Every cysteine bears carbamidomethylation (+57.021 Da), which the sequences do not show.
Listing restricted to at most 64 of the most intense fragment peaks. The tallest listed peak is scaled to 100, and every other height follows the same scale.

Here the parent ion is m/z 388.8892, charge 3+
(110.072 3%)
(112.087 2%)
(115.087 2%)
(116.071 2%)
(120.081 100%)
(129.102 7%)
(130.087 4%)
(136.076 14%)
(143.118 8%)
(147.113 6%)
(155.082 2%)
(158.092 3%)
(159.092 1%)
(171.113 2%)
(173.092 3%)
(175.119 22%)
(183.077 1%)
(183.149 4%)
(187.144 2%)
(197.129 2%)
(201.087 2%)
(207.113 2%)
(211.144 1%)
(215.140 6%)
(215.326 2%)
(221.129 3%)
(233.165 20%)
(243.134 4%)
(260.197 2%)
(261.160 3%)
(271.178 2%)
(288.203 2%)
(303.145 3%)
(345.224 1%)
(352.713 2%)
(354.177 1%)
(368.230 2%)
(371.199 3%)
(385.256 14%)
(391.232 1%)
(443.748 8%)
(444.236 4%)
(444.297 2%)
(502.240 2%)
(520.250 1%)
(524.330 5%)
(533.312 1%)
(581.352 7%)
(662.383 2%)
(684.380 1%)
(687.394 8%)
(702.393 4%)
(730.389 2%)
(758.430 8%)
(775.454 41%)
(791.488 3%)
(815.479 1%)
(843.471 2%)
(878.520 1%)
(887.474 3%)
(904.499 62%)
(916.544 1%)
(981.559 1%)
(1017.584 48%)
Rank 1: FLEAYRPIR
ID confidence: 0.99
Monoisotopic mass: 1163.6451 Da
Error: +0.6 ppm
Share of listed intensity explained: 81%
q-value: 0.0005
Measured neutral mass: 1163.646 Da
Peptide ends: one end was not made by the enzyme
Order not fixed by the main ion series: Y5-R6
Ions assigned: 120.081: imm F, 904.499: y7, 1017.584: y8, 775.454: y6, 175.119: y1, 233.165: a2, 136.076: imm Y, 385.256: y3, 687.394: y5-NH3, 443.748: y7-H2O++, 758.430: y6-NH3, 215.140: internal LE-CO, 524.330: y4-NH3, 183.149: internal PI-CO, 243.134: internal LE, 444.236: y7-NH3++, 173.092: internal EA-CO, 261.160: b2, 158.092: y1-NH3, 887.474: y7-NH3, 352.713: y5++, 112.087: imm R-NH3, 368.230: y3-NH3, 288.203: y2, 201.087: internal EA, 183.077: internal EA-H2O, 520.250: internal EAYR, 211.144: internal PI

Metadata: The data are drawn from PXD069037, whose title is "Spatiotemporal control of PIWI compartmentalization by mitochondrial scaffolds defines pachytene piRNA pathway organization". The biological source of the sample is Mus musculus. Experimental condition: material: testis; genotype: wild type; time: adult; extract: immunoprecipitate. Proteins were digested with trypsin. Note that the instrument was Q Exactive. Note that fragments of known charge are reported as if singly charged.